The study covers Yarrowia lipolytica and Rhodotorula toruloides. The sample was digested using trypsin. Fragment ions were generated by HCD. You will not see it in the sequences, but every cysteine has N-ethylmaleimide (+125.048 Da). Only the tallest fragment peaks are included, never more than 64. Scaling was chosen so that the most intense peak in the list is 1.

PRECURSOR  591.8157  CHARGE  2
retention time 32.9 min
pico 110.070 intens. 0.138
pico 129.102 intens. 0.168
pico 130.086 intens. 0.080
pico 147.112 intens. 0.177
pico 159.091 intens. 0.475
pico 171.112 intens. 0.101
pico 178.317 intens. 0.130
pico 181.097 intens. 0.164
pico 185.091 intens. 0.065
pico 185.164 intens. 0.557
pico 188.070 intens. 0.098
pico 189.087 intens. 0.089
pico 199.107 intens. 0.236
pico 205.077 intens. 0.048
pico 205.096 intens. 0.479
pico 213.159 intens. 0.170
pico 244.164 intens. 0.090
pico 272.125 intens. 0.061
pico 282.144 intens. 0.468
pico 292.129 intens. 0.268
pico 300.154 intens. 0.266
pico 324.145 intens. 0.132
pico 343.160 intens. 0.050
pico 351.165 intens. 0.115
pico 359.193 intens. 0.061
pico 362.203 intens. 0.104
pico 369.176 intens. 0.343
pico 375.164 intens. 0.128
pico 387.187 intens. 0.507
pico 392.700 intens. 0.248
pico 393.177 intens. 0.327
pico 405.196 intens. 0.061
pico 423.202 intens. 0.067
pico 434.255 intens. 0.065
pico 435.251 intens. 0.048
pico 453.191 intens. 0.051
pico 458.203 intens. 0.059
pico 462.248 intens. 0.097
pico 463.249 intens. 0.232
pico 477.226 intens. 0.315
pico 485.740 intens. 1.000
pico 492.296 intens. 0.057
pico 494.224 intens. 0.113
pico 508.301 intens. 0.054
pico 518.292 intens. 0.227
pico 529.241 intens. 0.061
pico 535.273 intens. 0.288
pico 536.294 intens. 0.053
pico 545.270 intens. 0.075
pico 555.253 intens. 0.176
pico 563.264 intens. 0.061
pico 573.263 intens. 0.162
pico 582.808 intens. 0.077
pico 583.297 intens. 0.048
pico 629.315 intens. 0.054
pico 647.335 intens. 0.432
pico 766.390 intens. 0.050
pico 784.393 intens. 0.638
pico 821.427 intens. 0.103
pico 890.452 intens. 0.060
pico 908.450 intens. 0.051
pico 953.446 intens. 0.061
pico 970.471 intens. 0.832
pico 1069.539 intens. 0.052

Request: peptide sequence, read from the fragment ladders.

Converting the precursor at m/z 591.8157 (2+) to neutral mass gives 1181.617 Da.

y ions read from the C-terminal end; the starting point is water plus a proton (19.018):
y1 147.112: +128.094 = K
y3 362.203: +215.091 = a gap that fits N + T, or Q + S (order open)
y ion 518.292: +156.089 = a gap that fits R, or G + V (order open)
y ion 647.335: +129.043 = E
y ion 784.393: +137.058 = H
y ion 970.471: +186.078 = W
y ion 1069.539: +99.068 = V
Going from the last y ion to the whole peptide (MH+): 113.09 = L/I

b ladder as read from the N-terminus, with a proton (1.007) as the base:
b2 213.159: +212.152 = a gap that fits L/I + V (order open)
b4 536.294: +323.135 = a gap that fits H + W (order open)
b ion 821.427: +285.133 = a gap that fits E + R, or V + W (order open)
The whole peptide (MH+ - H2O) lies 343.19 above the last b ion, matching a gap, not read here

Putting the steps together: LVWHE<156.089><215.091>K. This is not a full sequence. Mass does not tell L from I, so L stands for either.

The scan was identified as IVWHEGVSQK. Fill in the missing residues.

GV accounts for the 156.089 gap (calc. 156.090).
SQ accounts for the 215.091 gap (calc. 215.091).
Calculated mass 1181.619 Da; observed 1181.617 Da.

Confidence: 99%
Assignments:
110.07 → immonium H
129.10 → y1-H2O
130.09 → y1-NH3
147.11 → y1
159.09 → immonium W
185.16 → a2
213.16 → b2
324.15 → int(WH)
362.20 → y3
392.70 → y7^2
477.23 → y8-NH3^2
485.74 → y8^2
508.30 → a4
518.29 → y5
535.27 → y9^2
536.29 → b4
582.81 → precursor-H2O^2
583.30 → precursor-NH3^2
647.34 → y6
766.39 → y7-H2O
784.39 → y7
821.43 → b7
890.45 → b8-H2O
953.45 → y8-NH3
970.47 → y8
1069.54 → y9